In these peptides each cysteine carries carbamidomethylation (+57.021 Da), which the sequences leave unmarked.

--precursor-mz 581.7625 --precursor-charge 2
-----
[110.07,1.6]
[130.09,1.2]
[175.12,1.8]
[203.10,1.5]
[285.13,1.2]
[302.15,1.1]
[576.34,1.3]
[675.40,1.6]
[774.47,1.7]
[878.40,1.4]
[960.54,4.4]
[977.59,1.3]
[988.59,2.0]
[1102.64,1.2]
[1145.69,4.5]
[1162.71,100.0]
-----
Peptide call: HFVLDECDK
Confidence in the match: weak
Observed mass: 1161.510 Da
Fragment assignments:
ion	m/z
H immonium	110.07
y1-17	130.09
b2	285.13
y7	878.40

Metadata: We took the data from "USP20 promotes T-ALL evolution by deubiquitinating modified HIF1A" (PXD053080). Sampled organism(s): Homo sapiens. Proteins were proteolysed with trypsin. The measurements were made on Orbitrap Exploris 480. Charge deconvolution was applied to those fragments whose charge was readable.